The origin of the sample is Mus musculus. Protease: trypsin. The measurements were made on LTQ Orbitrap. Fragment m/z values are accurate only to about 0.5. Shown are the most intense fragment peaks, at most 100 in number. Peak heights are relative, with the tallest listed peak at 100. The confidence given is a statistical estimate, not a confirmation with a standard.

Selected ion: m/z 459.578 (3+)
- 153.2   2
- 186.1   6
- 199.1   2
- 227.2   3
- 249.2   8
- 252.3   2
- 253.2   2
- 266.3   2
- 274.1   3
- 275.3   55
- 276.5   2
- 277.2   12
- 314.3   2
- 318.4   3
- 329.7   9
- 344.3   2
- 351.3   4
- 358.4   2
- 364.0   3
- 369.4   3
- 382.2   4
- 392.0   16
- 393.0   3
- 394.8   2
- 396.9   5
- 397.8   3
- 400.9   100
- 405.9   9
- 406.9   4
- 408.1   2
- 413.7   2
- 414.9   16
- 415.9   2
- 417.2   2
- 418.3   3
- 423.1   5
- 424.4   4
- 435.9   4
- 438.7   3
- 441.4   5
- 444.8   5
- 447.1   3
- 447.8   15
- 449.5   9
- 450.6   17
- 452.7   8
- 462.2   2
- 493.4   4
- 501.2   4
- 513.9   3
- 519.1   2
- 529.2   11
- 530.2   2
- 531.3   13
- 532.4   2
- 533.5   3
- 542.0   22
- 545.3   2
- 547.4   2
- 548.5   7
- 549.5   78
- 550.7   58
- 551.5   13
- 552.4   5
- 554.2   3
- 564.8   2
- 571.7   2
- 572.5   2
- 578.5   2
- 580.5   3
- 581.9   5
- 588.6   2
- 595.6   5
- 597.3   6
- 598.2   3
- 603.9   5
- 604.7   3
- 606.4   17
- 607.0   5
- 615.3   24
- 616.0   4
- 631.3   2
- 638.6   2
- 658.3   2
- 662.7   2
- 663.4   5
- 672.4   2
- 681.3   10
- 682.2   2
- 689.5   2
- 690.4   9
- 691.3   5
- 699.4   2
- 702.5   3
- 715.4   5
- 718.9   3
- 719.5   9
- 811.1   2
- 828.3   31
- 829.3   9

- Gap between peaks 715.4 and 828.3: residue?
  The difference is 112.9, which corresponds to leucine or isoleucine (L/I), residue mass 113.1.

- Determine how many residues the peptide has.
  Number of residues: 12.

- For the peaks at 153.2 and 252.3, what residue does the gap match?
  The peaks are 99.1 apart, matching valine (V) with residue mass 99.1.

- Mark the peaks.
  - y(1), 153.2
- y(2), 252.3
- y(5), 549.5
- y(5)++, 275.3
- y(7), 719.5
- y(10)++, 550.7
- y(11)++, 615.3
- b(2), 277.2
- b(3), 392.0
- b(4), 529.2
- b(5), 658.3
- b(6), 715.4
- b(7), 828.3
- b(7)++, 414.9
- y(5)-H2O, 531.3
- y(10)-H2O++, 542.0
- y(11)-H2O++, 606.4
- b(7)-H2O++, 405.9
- a(2), 249.2
- b(5)++ or y(9)+++, 329.7
- b(3) isotope, 393.0
- b(4) isotope, 530.2
- b(7) isotope, 829.3

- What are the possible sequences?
  FEDHEGLPTVVK[Label:13C(6)] [high]

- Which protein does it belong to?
  Cysteine--tRNA ligase, cytoplasmic (Cars1, Q9ER72), residues 712 to 723.

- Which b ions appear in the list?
  b2, b3, b4, b5, b6 and b7.

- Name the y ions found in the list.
  y1, y2, y5, y7, y10 and y11.

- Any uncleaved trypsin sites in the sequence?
  None.